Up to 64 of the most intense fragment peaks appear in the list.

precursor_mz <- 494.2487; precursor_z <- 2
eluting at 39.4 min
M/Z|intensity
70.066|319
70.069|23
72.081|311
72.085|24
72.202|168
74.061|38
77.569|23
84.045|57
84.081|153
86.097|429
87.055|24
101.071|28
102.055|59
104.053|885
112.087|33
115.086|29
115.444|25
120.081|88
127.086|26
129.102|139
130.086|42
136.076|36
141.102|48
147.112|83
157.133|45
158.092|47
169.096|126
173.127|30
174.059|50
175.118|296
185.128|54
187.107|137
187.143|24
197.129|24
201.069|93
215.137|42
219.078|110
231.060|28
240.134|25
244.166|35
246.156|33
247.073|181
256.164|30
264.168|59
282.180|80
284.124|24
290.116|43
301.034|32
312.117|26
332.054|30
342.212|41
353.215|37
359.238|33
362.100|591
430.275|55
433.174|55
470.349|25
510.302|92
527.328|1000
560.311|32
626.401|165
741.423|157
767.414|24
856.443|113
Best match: MDDVPALAR
Est. probability: 99%
Chemical formula: C41H70N12O14S
Calculated mass: 986.4855 Da
Mass error: -2.7 ppm
Intensity explained: 75%
Cleavages seen: 8 of 8
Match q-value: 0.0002
Organism: Nitrospira moscoviensis
Precursor neutral mass: 986.483 Da
Stretches of unproven order: none
Labelled peaks: 527.328 -> y5 | 104.053 -> immonium M | 362.100 -> b3 | 86.097 -> immonium L/I | 70.066 -> immonium P | 72.081 -> immonium V | 175.118 -> y1 | 247.073 -> b2 | 626.401 -> y6 | 741.423 -> y7 | 169.096 -> int PA | 856.443 -> y8 | 219.078 -> a2 | 510.302 -> y5-17 | 282.180 -> int PAL | 264.168 -> y5^2 | 430.275 -> y4 | 185.128 -> int AL | 141.102 -> int PA-28 | 158.092 -> y1-17 | 157.133 -> int AL-28 | 342.212 -> y3-17 | 353.215 -> int PALA | 112.087 -> immonium R-17 | 246.156 -> y2 | 359.238 -> y3 | 256.164 -> int ALA | 231.060 -> int DD | 197.129 -> int VP

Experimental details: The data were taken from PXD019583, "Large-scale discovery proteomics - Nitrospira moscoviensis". The specimen is from Nitrospira moscoviensis. Conditions of this sample: run type: fraction series; strain: M-1; genome: NZ_CP011801.1; material: cells; medium: NOB mineral salts medium with nitrite; setting: membrane bioreactor, steady state; extract: soluble protein fraction, high pH reversed-phase fractionated; fraction: high pH fraction 2. The digest was prepared with trypsin. Acquired on Q Exactive.